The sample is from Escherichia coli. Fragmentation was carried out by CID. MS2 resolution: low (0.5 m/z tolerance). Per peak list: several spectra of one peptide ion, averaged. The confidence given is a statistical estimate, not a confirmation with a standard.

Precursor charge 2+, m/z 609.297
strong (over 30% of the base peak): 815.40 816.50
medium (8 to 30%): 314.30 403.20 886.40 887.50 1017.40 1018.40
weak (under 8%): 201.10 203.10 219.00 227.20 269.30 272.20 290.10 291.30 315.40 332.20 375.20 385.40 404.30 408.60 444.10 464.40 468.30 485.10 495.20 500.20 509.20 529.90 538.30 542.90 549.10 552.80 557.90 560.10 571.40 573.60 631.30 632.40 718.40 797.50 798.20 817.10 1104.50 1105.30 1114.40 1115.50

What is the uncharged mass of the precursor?
Applying (m/z − 1.00728) × 2 yields 1216.579 Da.

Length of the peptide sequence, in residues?
The peptide is 11 residues long.

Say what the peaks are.
468.30 [y4], 718.40 [y6 +SY], 815.40 [y7 +P], 886.40 [y8 +A], 1017.40 [y9 +M], 509.20 [y9++], 1104.50 [y10 +S], 552.80 [y10++], 201.10 [b2 +LS], 332.20 [b3 +M], 403.20 [b4 +A], 314.30 [b3-H2O], 375.20 [a4], 404.30 [b4 iso1], 816.50 [y7 iso1], 887.50 [y8 iso1], 1018.40 [y9 iso1], 1105.30 [y10 iso1]

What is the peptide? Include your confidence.
- LSMAPSYFSSK, 0.99

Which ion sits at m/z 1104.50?
Assignment for m/z 1104.50: y10, i.e. the last 10 residues (SMAPSYFSSK), charge 1+.

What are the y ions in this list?
y4, y6, y7, y8, y9 and y10.